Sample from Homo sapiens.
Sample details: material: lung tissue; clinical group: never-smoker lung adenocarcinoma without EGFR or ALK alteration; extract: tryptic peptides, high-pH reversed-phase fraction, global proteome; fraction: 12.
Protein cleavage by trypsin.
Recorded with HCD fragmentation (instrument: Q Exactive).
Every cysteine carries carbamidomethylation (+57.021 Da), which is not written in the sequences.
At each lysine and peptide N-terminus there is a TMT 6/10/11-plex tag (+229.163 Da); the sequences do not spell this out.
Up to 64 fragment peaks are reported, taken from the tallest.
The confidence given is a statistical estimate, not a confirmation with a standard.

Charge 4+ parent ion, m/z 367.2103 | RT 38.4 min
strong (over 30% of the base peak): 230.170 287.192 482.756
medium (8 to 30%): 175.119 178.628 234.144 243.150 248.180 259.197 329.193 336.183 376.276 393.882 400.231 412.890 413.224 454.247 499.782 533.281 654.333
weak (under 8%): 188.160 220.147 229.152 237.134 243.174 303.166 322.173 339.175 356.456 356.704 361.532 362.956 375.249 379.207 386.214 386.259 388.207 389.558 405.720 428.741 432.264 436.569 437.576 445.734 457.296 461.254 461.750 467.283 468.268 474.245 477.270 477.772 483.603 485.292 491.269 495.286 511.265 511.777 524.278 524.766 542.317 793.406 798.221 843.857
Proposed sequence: GPTGPRGERGPR
Confidence: high, 99%
Precursor error: +0.6 ppm; Intensity explained: 63%; Backbone bonds with an ion: 8 of 11; Observed mass: 1464.812 Da; Residues whose order the peaks leave open: P5-R6, G7-E8, G10-P11
Peak labels: 287.192 = b(1), 230.170 = tag ion, 482.756 = b(8)-NH3^2, 175.119 = y(1), 533.281 = y(10)-NH3^2, 454.247 = y(8)-NH3^2, 243.150 = y(4)^2, 393.882 = y(11)^3, 654.333 = y(6)-NH3, 259.197 = a(1), 329.193 = y(3), 336.183 = y(6)^2, 542.317 = b(4), 467.283 = b(3)-H2O, 468.268 = y(4)-NH3, 457.296 = a(3), 405.720 = y(7)-NH3^2, 491.269 = b(8)^2, 361.532 = y(10)^3, 485.292 = b(3), 362.956 = precursor-NH3^4